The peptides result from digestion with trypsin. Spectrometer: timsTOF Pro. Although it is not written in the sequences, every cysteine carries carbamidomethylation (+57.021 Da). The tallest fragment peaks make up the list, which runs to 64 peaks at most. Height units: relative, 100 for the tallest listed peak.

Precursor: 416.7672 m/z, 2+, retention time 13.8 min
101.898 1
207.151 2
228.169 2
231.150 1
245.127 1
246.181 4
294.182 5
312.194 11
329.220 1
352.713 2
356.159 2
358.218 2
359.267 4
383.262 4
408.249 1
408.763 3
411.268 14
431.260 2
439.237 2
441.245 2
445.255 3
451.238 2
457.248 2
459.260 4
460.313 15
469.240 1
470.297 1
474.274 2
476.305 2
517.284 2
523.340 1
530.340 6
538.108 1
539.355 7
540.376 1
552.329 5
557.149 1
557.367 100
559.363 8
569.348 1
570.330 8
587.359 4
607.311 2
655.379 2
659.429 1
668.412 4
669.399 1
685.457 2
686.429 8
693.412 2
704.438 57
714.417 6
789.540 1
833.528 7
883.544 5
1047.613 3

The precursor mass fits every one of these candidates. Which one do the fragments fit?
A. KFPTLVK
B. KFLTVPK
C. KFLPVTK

Option A: KFPTLVK. Matched b and y ions per candidate: 9 for A, 3 for B and 3 for C.

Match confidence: confident, 99%
What each peak is: 246.181 is y2, 294.182 is b5++, 312.194 is int. PTL, 359.267 is y3, 457.248 is b4-NH3, 459.260 is int. FPTL, 460.313 is y4, 474.274 is b4, 539.355 is y5-H2O, 557.367 is y5, 559.363 is a5, 569.348 is b5-H2O, 570.330 is b5-NH3, 587.359 is b5, 668.412 is b6-H2O, 669.399 is b6-NH3, 686.429 is b6, 704.438 is y6